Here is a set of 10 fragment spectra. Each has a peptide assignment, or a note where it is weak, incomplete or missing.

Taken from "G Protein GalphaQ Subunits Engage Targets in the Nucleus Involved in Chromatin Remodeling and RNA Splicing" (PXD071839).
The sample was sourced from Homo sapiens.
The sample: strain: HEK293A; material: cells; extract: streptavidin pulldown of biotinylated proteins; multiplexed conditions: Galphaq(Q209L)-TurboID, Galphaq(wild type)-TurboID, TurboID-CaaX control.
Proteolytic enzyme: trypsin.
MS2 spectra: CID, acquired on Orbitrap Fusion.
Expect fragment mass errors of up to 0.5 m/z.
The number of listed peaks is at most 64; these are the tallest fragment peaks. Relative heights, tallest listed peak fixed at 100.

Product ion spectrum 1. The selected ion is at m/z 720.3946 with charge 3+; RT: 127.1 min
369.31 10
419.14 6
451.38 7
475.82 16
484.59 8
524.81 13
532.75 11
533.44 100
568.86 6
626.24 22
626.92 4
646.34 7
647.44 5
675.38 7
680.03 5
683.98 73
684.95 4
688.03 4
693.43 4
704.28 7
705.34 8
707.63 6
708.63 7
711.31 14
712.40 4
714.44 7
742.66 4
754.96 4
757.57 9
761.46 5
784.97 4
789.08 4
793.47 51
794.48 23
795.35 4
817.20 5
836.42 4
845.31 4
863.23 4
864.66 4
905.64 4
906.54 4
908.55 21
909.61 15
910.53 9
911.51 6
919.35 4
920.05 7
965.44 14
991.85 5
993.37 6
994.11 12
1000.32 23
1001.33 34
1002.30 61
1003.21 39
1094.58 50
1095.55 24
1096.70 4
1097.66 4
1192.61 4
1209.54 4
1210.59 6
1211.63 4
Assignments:
646.34	y5
793.47	y6 +F
908.55	y7 +D
1094.58	y9 +AD
1209.54	y10 +N(+0.98)
369.31	b1++ +(+304.21)-K(+304.21)
475.82	b3++ +VN
533.44	b4++ +N(+0.98)
626.24	b6++ +AD
683.98	b7++ +D
757.57	b8++ +F
863.23	b10++ +PN
794.48	y6 iso1
909.61	y7 iso1
1095.55	y9 iso1
Proposed peptides: {"(+304.21)-K(+304.21)VNN(+0.98)ADDFPNLFR": 0.98}

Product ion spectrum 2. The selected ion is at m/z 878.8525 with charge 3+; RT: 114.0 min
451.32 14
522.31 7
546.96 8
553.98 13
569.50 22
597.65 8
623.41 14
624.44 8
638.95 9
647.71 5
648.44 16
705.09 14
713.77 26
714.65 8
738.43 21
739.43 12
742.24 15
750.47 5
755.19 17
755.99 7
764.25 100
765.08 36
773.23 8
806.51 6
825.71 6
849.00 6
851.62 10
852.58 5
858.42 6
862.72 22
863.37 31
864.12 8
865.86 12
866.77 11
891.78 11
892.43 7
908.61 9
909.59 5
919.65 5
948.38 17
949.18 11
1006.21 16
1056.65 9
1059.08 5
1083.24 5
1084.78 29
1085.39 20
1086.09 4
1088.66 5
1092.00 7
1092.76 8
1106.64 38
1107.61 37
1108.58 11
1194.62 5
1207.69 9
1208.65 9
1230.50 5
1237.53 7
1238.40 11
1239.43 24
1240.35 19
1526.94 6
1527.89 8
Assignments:
451.32	y1 +K(+304.21)
522.31	y2 +A
623.41	y3 +T
738.43	y4 +D
851.62	y5 +I
908.61	y6 +G
1106.64	y8 +PT
553.98	y8++
1207.69	y9 +T
1092.76	b4
546.96	b4++
597.65	b5++ +T
713.77	b7++ +TM
1526.94	b8 +T
764.25	b8++
863.37	b10++ +PT
1088.66	y8-H2O
755.19	b8-H2O++
891.78	b11++ or y14++
948.38	b12++ or y15++
739.43	y4 iso1
852.58	y5 iso1
909.59	y6 iso1
1208.65	y9 iso1
Proposed peptides: {"(+304.21)-K(+304.21)ILETTMTPTGIDTAK(+304.21) isolated at M+2": 0.99}

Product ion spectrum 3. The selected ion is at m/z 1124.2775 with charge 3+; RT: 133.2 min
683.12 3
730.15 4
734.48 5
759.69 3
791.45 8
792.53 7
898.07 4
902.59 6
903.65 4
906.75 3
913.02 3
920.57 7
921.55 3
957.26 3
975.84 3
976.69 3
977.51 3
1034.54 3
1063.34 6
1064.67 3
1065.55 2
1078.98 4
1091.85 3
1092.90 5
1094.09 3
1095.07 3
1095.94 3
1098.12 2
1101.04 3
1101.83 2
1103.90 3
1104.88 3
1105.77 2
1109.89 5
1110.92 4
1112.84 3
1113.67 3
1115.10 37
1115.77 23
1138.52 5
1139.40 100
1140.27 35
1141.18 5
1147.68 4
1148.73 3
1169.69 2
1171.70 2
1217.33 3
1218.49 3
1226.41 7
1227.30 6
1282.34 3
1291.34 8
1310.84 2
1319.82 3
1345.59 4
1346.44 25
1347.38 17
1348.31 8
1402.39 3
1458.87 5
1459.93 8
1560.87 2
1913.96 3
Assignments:
1034.54	y15++
1291.34	y20++
1459.93	b11
Proposed peptides: {"(+304.21)-FPSGPLLTSVRFSN(+0.98)LSPESQQQDVK(+304.21)": 0.30, "(+304.21)-FPSGPLLTSVRFSNLSPESQ(+0.98)QQDVK(+304.21)": 0.10, "(+304.21)-PAM(+15.99)NSQAAVPK(+304.21)QNTHQQQQQRSIR": 0.05, "something unlisted": 0.55}

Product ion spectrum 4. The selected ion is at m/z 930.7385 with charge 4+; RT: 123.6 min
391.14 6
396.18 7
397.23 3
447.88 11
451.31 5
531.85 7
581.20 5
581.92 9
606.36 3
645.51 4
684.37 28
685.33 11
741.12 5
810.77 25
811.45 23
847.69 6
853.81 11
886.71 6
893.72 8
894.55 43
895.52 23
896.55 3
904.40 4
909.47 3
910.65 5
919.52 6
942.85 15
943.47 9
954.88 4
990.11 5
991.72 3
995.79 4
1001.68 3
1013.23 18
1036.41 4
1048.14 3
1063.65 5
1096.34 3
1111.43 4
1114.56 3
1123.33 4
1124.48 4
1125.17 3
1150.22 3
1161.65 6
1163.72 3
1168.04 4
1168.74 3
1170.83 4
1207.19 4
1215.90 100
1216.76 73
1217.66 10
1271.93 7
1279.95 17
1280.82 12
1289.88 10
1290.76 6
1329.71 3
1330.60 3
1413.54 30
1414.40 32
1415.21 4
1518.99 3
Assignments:
451.31	y1 +K(+304.21)
1215.90	y19++
811.45	y19+++
1279.95	y20++ +Q
853.81	y20+++
1329.71	y21++ +V
1413.54	y23++ +PA
942.85	y23+++
1013.23	y25+++ +PL
684.37	b4
894.55	b6 +PL
447.88	b6++
991.72	b7 +P
1161.65	b9 +AV
1289.88	b10 +Q
919.52	b16-H2O++
895.52	b6 iso1
1290.76	b10 iso1
Proposed peptides: {"(+304.21)-GPPQPLPAVQPSGPIN(+0.98)MEETRPEGSYFSK(+304.21)": 0.45, "(+304.21)-GPPQPLPAVQPSGPINMEETRPEGSYFSK(+304.21) isolated at M+1": 0.20, "(+304.21)-GPPQPLPAVQ(+0.98)PSGPINMEETRPEGSYFSK(+304.21)": 0.15, "something unlisted": 0.20}

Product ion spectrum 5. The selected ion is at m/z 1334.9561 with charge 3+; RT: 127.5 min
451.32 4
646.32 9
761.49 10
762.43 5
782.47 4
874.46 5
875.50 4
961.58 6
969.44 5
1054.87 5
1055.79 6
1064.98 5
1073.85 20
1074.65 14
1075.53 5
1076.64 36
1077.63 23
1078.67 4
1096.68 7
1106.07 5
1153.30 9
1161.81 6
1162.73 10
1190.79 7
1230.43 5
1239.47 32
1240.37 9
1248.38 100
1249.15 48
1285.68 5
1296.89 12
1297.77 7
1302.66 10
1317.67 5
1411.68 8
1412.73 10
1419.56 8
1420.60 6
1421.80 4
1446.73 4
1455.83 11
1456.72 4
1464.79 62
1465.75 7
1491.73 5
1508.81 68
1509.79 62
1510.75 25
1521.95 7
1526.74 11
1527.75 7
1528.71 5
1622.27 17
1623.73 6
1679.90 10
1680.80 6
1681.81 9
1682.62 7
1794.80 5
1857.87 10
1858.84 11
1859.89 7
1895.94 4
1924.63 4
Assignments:
451.32	y1 +K(+304.21)
782.47	y4 +TTE
1074.65	y6 +YE
1508.81	y10
1623.73	y11 +D
1073.85	y17++
1239.47	y20++ +SED
1521.95	y25++
646.32	b3 +(+304.21)-LLD
761.49	b4 +D
874.46	b5 +I
961.58	b6 +S
1076.64	b7 +N(+0.98)
1526.74	b11
1857.87	b14 +SED
1054.87	b17++ +GGH
1190.79	b20++ +TLG
1248.38	b21++ +D
1491.73	y10-NH3
1096.68	b18-H2O++
1153.30	b19-H2O++
1412.73	b24-H2O++
1296.89	y21++ or b22++
1411.68	y9 or b10
762.43	b4 iso1
1075.53	y6 iso1
1077.63	b7 iso1
1509.79	y10 iso1
1527.75	b11 iso1
1858.84	b14 iso1
Proposed peptides: {"(+304.21)-LLDDISN(+0.98)GYDDSEDGGHTLGDPSYSYETTEK(+304.21)": 0.40, "something unlisted": 0.60}

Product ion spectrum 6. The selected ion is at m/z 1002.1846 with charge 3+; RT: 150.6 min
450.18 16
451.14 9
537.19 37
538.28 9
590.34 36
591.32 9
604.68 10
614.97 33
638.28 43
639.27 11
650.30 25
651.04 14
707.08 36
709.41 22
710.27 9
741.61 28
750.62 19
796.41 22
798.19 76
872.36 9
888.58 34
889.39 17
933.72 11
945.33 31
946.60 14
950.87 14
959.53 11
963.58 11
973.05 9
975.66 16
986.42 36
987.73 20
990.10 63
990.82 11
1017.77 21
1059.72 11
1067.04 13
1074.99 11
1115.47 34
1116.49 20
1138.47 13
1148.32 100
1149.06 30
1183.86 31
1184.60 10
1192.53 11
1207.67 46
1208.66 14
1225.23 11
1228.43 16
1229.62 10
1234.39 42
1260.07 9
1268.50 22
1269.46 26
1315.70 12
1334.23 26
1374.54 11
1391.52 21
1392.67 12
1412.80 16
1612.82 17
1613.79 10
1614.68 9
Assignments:
450.18	y4
537.19	y5 +S
638.28	y6 +T
709.41	y7 +A
872.36	y8 +Y
986.42	y9 +N
1115.47	y10 +E
1228.43	y11 +L
1391.52	y12 +Y
796.41	y14++ +SI
1207.67	y24++
590.34	b3 +(+304.21)-SVV
1412.80	b13
707.08	b13++
750.62	b14++ +S
1612.82	b15 +I
945.33	b17++ +YL
1067.04	b19++ +EN
1148.32	b20++ +Y
1183.86	b21++ +A
1234.39	b22++ +T
1374.54	y12-NH3
741.61	b14-H2O++
798.19	b15-H2O++
1225.23	b22-H2O++
1334.23	b24-H2O++
614.97	y11++ or b11++
888.58	y16++ or b16++
538.28	y5 iso1
591.32	b3 iso1
639.27	y6 iso1
710.27	y7 iso1
1116.49	y10 iso1
1229.62	y11 iso1
1392.67	y12 iso1
1613.79	b15 iso1
Proposed peptides: {"(+304.21)-SVVPGGGAVEAALSIYLENYATSMGSR isolated at M+1": 0.70, "something unlisted": 0.30}

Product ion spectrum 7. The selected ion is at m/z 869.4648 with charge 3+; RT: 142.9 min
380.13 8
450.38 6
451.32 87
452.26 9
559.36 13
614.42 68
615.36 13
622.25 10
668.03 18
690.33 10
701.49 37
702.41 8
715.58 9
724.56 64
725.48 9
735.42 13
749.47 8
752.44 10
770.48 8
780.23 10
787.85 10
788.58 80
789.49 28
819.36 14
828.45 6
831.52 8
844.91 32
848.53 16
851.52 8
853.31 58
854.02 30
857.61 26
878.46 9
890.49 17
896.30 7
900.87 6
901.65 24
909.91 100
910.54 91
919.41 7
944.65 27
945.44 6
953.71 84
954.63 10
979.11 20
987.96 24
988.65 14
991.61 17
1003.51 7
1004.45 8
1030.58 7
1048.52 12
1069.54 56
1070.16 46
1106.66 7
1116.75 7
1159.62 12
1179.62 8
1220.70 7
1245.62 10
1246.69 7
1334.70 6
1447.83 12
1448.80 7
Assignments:
451.32	y1 +K(+304.21)
614.42	y2 +Y
701.49	y3 +S
788.58	y4 +S
901.65	y5 +I
1159.62	y7 +EQ(+0.98)
749.47	b4
878.46	b5 +E
991.61	b6 +I
1106.66	b7 +D
1220.70	b8 +N
1334.70	b9 +N
668.03	b9++
1447.83	b10 +I
724.56	b10++
853.31	b12++ +EQ(+0.98)
909.91	b13++ +I
953.71	b14++ +S
770.48	y4-H2O
715.58	b10-H2O++
780.23	b11-H2O++
944.65	b14-H2O++
987.96	b15-H2O++
1069.54	b16-H2O++
452.26	y1 iso1
615.36	y2 iso1
702.41	y3 iso1
789.49	y4 iso1
1448.80	b10 iso1
Proposed peptides: {"(+304.21)-ELTTEIDNNIEQ(+0.98)ISSYK(+304.21)": 0.75, "(+304.21)-ELTTEIDNN(+0.98)IEQISSYK(+304.21)": 0.10}

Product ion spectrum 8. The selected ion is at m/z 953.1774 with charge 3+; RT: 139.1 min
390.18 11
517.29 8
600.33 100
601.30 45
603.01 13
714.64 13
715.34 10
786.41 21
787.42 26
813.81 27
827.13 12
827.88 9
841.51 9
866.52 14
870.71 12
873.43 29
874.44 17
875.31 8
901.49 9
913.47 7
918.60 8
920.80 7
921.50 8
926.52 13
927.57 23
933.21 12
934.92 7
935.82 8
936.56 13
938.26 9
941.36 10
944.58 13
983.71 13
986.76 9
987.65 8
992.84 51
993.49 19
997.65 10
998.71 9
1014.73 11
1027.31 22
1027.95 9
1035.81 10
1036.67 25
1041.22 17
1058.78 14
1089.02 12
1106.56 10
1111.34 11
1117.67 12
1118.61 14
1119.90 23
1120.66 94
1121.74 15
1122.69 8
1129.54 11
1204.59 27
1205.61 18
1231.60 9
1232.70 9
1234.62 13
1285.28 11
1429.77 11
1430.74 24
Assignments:
390.18	y4
600.33	y6 +PI
786.41	y7 +W
873.43	y8 +S
1231.60	y12
714.64	y14++ +PV
934.92	y18++
517.29	b2 +(+304.21)-IV
1117.67	b8
1204.59	b9 +S
1430.74	b11 +PQ(+0.98)
936.56	b16++
992.84	b17++ +L
1036.67	b18++ +S
1129.54	b19++ +W
1234.62	b21++ +PI
1285.28	b22++ +T
927.57	b16-H2O++
1120.66	b19-H2O++
601.30	y6 iso1
874.44	y8 iso1
1205.61	b9 iso1
Proposed peptides: {"(+304.21)-IVSAGEQQSPQ(+0.98)PVSSALSWPITGGR": 0.30, "(+304.21)-IVSAGEQQ(+0.98)SPQPVSSALSWPITGGR": 0.30, "(+304.21)-IVSAGEQ(+0.98)QSPQPVSSALSWPITGGR": 0.10, "something unlisted": 0.30}

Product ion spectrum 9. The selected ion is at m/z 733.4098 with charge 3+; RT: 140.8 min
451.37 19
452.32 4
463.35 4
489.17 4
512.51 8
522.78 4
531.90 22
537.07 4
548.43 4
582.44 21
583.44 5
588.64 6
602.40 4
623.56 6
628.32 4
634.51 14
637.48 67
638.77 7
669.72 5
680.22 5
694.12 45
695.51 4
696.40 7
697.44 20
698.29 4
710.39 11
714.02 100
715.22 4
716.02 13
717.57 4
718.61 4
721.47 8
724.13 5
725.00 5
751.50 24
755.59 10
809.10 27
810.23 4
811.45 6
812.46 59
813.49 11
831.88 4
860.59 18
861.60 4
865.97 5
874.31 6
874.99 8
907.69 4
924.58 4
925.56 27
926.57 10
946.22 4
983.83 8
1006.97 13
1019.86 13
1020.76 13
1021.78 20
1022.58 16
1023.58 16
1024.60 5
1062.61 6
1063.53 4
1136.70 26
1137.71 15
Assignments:
451.37	y1 +K(+304.21)
582.44	y2 +M
697.44	y3 +D
812.46	y4 +N(+0.98)
925.56	y5 +L
1062.61	y6 +H
531.90	y6++
602.40	b3 +(+304.21)-AII
860.59	b5 +EE
512.51	b6++ +Y
1136.70	b7 +L
637.48	b8++ +H
694.12	b9++ +L
751.50	b10++ +N(+0.98)
809.10	b11++ +D
452.32	y1 iso1
583.44	y2 iso1
698.29	y3 iso1
813.49	y4 iso1
861.60	b5 iso1
926.57	y5 iso1
1063.53	y6 iso1
1137.71	b7 iso1
Proposed peptides: {"(+304.21)-AIIEEYLHLN(+0.98)DMK(+304.21)": 0.98}

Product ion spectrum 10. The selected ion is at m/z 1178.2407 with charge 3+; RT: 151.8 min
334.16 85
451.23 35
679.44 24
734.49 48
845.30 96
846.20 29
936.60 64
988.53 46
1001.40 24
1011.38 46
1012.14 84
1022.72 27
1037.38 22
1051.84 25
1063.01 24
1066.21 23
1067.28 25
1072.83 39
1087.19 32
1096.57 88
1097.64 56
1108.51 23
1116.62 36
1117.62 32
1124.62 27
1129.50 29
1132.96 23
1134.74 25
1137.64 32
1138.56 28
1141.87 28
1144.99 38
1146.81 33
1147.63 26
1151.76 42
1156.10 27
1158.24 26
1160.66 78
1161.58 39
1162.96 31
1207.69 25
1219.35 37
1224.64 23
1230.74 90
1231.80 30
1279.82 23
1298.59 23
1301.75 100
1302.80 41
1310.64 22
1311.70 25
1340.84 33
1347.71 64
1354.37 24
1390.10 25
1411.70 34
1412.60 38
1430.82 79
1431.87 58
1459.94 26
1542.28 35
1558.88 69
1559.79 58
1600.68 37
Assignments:
451.23	y3 +LYR
734.49	y6 +GLL
936.60	y8 +N(+0.98)S
1096.57	y9 +C(+57.02)
1310.64	y11 +DV
1411.70	y12 +T
1051.84	y18++
1116.62	y19++ +E
1230.74	b8
1301.75	b9 +A
1430.82	b10 +E
1219.35	b19++
1160.66	b18-H2O++
1347.71	b21-H2O++
1558.88	b11 or y13
1097.64	y9 iso1
1231.80	b8 iso1
1302.80	b9 iso1
1431.87	b10 iso1
Proposed peptides: {"(+304.21)-IQEALEELAEQGDDEFTDVC(+57.02)N(+0.98)SGLLLYR": 0.85, "something unlisted": 0.15}